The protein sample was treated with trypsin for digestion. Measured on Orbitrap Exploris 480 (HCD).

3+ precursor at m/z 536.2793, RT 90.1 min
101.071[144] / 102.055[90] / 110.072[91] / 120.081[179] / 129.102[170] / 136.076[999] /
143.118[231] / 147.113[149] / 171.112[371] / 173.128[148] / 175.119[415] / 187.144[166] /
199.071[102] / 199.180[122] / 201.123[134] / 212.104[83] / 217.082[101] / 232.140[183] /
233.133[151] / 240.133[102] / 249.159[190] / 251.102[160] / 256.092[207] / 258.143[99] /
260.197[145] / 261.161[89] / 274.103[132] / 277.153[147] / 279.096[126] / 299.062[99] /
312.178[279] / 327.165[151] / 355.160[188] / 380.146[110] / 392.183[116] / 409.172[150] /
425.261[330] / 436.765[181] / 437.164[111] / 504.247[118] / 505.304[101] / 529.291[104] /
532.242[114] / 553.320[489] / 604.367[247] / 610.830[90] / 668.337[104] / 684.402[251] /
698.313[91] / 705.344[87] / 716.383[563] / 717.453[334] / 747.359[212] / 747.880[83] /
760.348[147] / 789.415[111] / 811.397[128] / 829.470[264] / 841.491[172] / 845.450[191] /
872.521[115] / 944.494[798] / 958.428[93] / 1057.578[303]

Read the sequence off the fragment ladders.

For precursor m/z 536.2793 and charge 3+: neutral mass 1605.816 Da.

y series | from C-terminus | start H2O + H+ (19.018):
y1 175.119: +156.101 = R
y2 312.178: +137.059 = H
y3 425.261: +113.083 = L/I
y4 553.320: +128.059 = Q
y5 716.383: +163.063 = Y
y6 829.470: +113.087 = L/I
y7 944.494: +115.024 = D
y8 1057.578: +113.084 = L/I
Going from the last y ion to the whole peptide (MH+): 549.25 = a gap (residues unknown)

Reading, N- to C-terminus: [549.25 Da]LDLYQLHR (unresolved stretches are given as masses). Mass does not tell L from I, so L stands for either.

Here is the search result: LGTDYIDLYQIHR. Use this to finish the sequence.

LGTDY weighs 549.243, for the gap of 549.25.
The whole peptide comes to 1605.815 Da, against 1605.816 measured.

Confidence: very strong
Peak labels: immonium Q at 101.071, immonium H at 110.072, immonium Y at 136.076, a2 at 143.118, b2 at 171.112, y1 at 175.119, int(TD-18) at 199.071, int(TD) at 217.082, int(YI-28) at 249.159, int(DY-28) at 251.102, int(GTD-18) at 256.092, int(GTD) at 274.103, int(YI) at 277.153, int(DY) at 279.096, y2 at 312.178, int(TDY) at 380.146, int(DYI) at 392.183, y3 at 425.261, int(GTDY) at 437.164, y8^2 at 529.291, b5-18 at 532.242, y4 at 553.320, y9^2 at 610.830, y10^2 at 668.337, y5 at 716.383, b7-18 at 760.348, y6 at 829.470, y7 at 944.494, y8 at 1057.578